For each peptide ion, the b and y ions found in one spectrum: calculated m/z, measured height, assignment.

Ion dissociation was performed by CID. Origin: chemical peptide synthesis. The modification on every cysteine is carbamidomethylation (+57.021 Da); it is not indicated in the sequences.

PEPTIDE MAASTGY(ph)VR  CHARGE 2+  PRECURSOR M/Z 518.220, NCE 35
(175.12 | 0.190) <y1>
(203.08 | 0.370) <b2>
(274.12 | 0.680) <b3>
(338.15 | 0.030) <y5²⁺>
(361.15 | 0.200) <b4>
(417.18 | 0.160) <y7²⁺>
(452.70 | 0.140) <y8²⁺>
(462.20 | 0.180) <b5>
(574.24 | 1.000) <y4>
(675.29 | 0.730) <y5>
(762.32 | 0.900) <y6>
(833.36 | 0.950) <y7>
(861.32 | 0.040) <b8>
(904.39 | 0.160) <y8>

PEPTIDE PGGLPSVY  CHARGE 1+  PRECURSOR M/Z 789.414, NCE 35
(281.15 | 0.070) <y2>
(325.19 | 0.180) <b4>
(368.18 | 0.010) <y3>
(422.24 | 0.070) <b5>
(465.23 | 1.000) <y4>
(509.27 | 0.090) <b6>
(578.32 | 0.060) <y5>
(608.34 | 0.670) <b7>

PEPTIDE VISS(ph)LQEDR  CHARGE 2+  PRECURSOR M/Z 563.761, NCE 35
(175.12 | 0.030) <y1>
(213.16 | 0.270) <b2>
(290.15 | 0.090) <y2>
(300.19 | 0.050) <b3>
(419.19 | 0.220) <y3>
(457.68 | 0.150) <y7²⁺>
(467.19 | 0.010) <b4>
(514.23 | 0.350) <y8²⁺>
(547.25 | 0.340) <y4>
(660.33 | 0.060) <y5>
(708.33 | 0.060) <b6>
(827.33 | 0.090) <y6>
(837.38 | 0.030) <b7>
(914.36 | 1.000) <y7>
(952.40 | 0.030) <b8>
(1027.45 | 0.010) <y8>

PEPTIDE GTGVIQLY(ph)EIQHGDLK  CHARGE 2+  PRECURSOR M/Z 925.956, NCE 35
(260.20 | 0.040) <y2>
(315.17 | 0.060) <b4>
(375.22 | 0.040) <y3>
(428.25 | 0.090) <b5>
(432.25 | 0.210) <y4>
(556.31 | 0.180) <b6>
(569.30 | 0.350) <y5>
(591.76 | 0.020) <y9²⁺>
(648.31 | 0.070) <y10²⁺>
(669.39 | 0.090) <b7>
(697.36 | 0.210) <y6>
(710.34 | 0.020) <b12²⁺>
(712.33 | 0.150) <y11²⁺>
(738.85 | 0.070) <b13²⁺>
(768.88 | 0.670) <y12²⁺>
(796.36 | 0.340) <b14²⁺>
(810.45 | 0.230) <y7>
(818.41 | 0.110) <y13²⁺>
(846.92 | 0.410) <y14²⁺>
(852.90 | 0.190) <b15²⁺>
(897.45 | 0.190) <y15²⁺>
(912.42 | 0.070) <b8>
(939.49 | 0.240) <y8>
(1041.47 | 0.110) <b9>
(1154.55 | 0.100) <b10>
(1182.52 | 1.000) <y9>
(1282.61 | 0.150) <b11>
(1295.60 | 0.650) <y10>
(1419.67 | 0.230) <b12>
(1423.66 | 0.090) <y11>
(1476.69 | 0.070) <b13>
(1536.75 | 0.170) <y12>
(1591.72 | 0.720) <b14>
(1704.80 | 0.100) <b15>